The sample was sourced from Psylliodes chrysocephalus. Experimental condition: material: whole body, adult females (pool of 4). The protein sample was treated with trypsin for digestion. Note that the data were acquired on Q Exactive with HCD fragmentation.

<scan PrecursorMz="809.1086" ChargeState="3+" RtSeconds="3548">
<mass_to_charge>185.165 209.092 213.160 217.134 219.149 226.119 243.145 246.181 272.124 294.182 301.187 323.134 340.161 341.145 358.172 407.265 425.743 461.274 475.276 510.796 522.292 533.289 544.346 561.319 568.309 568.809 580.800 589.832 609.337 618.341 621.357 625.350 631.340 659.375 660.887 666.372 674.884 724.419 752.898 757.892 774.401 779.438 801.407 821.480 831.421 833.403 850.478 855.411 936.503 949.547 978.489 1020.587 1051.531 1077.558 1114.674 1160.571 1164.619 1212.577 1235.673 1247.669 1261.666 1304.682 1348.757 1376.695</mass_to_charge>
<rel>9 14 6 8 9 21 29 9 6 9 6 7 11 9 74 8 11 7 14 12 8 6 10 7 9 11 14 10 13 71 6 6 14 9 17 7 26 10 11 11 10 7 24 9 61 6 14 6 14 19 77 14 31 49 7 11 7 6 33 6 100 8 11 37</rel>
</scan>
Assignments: y2 246.181, y5 544.346, y6 659.375, y7 774.401, y8 831.421, y9 978.489, y10 1077.558, y12 1247.669, y13 1304.682, b3 301.187, b7 779.438, b8 850.478, b8++ 425.743, b9 949.547, b9++ 475.276, b10 1020.587, b10++ 510.796, b11++ 561.319, b12++ 589.832, b13 1235.673, b13++ 618.341, b14 1348.757, b14++ 674.884, b15++ 724.419, b13-H2O++ 609.337, b14-NH3++ 666.372, internal IV-CO 185.165, internal IV 213.160
Matches: {"KATLHDIAVATGGIVFGDDANIVK": "99%"}
Modified residues: none
Mass error: +1.1 ppm
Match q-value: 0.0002